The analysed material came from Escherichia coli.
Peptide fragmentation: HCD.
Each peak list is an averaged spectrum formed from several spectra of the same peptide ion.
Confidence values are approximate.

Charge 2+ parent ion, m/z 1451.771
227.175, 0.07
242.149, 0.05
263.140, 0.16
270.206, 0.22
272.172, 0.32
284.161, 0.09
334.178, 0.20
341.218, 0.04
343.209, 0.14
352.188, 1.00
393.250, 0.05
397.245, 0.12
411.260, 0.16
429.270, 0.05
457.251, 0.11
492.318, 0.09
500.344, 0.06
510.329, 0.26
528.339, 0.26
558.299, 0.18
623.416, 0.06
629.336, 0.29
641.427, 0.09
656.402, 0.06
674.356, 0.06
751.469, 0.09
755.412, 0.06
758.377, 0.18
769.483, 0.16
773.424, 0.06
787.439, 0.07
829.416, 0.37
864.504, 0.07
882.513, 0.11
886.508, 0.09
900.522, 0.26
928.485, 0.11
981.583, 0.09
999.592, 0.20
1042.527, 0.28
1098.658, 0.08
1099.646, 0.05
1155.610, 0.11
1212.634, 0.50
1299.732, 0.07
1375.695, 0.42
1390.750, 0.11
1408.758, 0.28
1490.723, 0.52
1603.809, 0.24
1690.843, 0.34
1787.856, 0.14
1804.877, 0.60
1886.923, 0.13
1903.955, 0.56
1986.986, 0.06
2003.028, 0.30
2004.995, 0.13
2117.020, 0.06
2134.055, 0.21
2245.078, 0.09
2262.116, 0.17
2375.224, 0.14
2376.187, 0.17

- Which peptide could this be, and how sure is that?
  IITTVLQMVVNSIDYGLNVAEATNAPR - 99%

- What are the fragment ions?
  y(17) 1804.877, y(18) 1903.955, y(14) 1490.723, y(12) 1212.634, y(13) 1375.695, y(8) 829.416, y(2) 272.172, y(19) 2003.028, y(6) 629.336, y(10) 1042.527, b(8) 900.522, b(5)-H2O 510.329, b(5) 528.339, y(15) 1603.809, y(20) 2134.055, b(9) 999.592, internal YGL 334.178, y(7) 758.377, y(5) 558.299, y(21) 2262.116, b(7) 769.483, b(4)-H2O 411.260, y(17)-NH3 1787.856, y(3) 343.209, y(18)-NH3 1886.923, b(8)-H2O 882.513, y(4) 457.251, y(9) 928.485, y(11) 1155.610, b(6) 641.427, y(21)-NH3 2245.078, b(9)-H2O 981.583, b(7)-H2O 751.469, b(10) 1098.658, b(2) 227.175, b(12) 1299.732, y(20)-NH3 2117.020, b(6)-H2O 623.416, a(5) 500.344, internal LQ 242.149, b(10)+i 1099.646, b(4) 429.270, internal VLQ 341.218

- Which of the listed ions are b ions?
  b2, b4, b5, b6, b7, b8, b9, b10 and b12.

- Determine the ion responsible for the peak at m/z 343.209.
  Peak at m/z 343.209, assigned y(3): the last 3 residues (APR), charge 1+.

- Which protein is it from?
  Glutathione hydrolase proenzyme (ggt, P18956), residues 487 to 513.

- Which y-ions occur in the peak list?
  y2, y3, y4, y5, y6, y7, y8, y9, y10, y11, y12, y13, y14, y15, y17, y18, y19, y20 and y21.